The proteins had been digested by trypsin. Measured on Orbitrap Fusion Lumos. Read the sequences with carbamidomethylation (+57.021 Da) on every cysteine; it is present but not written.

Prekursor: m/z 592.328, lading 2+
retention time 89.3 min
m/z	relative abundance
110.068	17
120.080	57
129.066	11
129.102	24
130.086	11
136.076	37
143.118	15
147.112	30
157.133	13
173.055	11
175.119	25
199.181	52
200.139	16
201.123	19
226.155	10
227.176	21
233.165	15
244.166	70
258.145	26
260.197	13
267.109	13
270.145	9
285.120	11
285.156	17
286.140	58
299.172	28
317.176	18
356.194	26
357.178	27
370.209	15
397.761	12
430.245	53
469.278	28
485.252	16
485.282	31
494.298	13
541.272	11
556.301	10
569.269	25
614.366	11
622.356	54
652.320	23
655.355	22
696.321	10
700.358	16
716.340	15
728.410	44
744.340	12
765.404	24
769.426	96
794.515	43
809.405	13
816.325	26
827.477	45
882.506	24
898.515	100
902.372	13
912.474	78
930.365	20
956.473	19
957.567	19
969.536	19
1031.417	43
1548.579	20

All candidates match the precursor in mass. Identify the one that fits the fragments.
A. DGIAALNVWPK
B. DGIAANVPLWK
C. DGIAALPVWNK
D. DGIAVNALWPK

D
The counts of b and y ions that match are 8 for A, 6 for B, 6 for C and 10 for D.

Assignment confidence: 0.99
Assigned peaks:
898.515: y8
244.166: y2
286.140: b3
430.245: y3
827.477: y7
728.410: y6
147.112: y1
299.172: y5-NH3++
357.178: b4
258.145: a3
356.194: y6-NH3++
129.102: y1-H2O
285.156: AVN internal
485.252: NALW internal
173.055: b2
130.086: y1-NH3
614.366: y5
226.155: y2-H2O
Looks chimeric with: AGSSLFGASFLK, 2+, precursor 592.82. Ions: b2 129.066, y2 260.197, y4 494.298, y6 622.356, y7 769.426, y8 882.506, y9 969.536